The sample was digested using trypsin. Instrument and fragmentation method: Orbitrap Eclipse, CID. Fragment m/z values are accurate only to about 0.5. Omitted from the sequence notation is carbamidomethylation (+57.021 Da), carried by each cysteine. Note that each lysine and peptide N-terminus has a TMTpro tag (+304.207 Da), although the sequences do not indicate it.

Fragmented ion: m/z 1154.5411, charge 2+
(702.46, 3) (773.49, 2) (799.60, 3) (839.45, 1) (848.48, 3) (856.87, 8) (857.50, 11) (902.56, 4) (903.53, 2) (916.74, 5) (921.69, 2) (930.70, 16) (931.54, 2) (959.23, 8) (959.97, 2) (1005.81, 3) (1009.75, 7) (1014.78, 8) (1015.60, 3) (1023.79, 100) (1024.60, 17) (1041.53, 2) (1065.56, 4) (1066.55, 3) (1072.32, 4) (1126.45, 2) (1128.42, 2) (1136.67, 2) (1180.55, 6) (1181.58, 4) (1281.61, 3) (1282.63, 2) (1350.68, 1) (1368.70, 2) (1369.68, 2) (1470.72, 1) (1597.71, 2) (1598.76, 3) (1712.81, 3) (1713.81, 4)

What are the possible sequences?
HFIAEYDTSTQDFGEPF
Match confidence: 0.99
Other possibilities: none

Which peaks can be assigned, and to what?
702.46 b_3 | 773.49 b_4 | 856.87 b_12^2+ | 902.56 b_5 | 903.53 b_5 13C | 930.70 b_13^2+ | 959.23 b_14^2+ | 1023.79 b_15^2+ | 1065.56 b_6 | 1066.55 b_6 13C | 1128.42 y_10 | 1180.55 b_7 | 1181.58 b_7 13C | 1281.61 b_8 | 1282.63 b_8 13C | 1350.68 b_9-H2O | 1368.70 b_9 | 1369.68 b_9 13C | 1597.71 b_11 | 1598.76 b_11 13C | 1712.81 b_12 | 1713.81 b_12 13C

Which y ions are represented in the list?
y10.

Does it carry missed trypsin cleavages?
Zero missed sites.